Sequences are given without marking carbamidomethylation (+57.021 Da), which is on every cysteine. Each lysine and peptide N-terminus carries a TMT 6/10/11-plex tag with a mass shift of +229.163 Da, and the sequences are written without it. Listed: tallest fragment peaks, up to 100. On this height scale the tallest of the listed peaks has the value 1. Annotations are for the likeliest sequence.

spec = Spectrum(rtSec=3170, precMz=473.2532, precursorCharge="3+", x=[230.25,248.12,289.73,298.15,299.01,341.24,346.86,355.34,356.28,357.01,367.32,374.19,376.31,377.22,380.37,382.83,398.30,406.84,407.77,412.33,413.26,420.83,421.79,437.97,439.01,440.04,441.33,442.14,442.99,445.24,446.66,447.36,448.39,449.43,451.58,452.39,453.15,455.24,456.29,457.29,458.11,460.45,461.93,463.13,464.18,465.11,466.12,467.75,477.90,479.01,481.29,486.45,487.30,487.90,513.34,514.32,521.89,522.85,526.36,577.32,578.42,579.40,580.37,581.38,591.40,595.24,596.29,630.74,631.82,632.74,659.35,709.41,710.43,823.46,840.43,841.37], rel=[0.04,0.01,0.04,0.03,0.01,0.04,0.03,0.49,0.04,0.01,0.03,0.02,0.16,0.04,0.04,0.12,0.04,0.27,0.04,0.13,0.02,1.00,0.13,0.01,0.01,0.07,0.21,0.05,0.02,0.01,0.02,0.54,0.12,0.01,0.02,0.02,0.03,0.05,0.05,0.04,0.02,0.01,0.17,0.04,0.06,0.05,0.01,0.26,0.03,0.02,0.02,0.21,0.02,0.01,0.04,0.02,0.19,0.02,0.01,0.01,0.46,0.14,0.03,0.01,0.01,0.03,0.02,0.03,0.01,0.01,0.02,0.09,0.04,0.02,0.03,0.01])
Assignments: 420.83 b5(2+), 447.36 y2, 355.34 b4(2+) or y4(2+), 578.42 y3, 486.45 b6(2+), 521.89 b7(2+), 376.31 y1, 579.40 y3 13C, 448.39 y2 13C, 709.41 y4 or b4, 377.22 y1 13C, 840.43 b5, 298.15 b3(2+), 367.32 b1, 841.37 b5 13C
Candidates, best first: {"HNNNMMAK": "99%"}
Modified residues: only the fixed ones
Elemental formula: C53[13C]8H102N16[15N]2O16S2
Theoretical neutral mass: 1416.7372 Da
Mass error: +0.4 ppm
Intensity explained: 57%
Cleavages seen: 5 of 7
Protein match: Cytospin-B (SPECC1, Q5M775)
Protein's organism: Homo sapiens

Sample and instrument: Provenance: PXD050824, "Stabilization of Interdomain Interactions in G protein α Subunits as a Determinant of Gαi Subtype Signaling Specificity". Species of origin: Homo sapiens. The protease here was trypsin. Instrument = Orbitrap Fusion; fragmentation = CID. Low-resolution MS/MS; allow 0.5 m/z on fragment masses.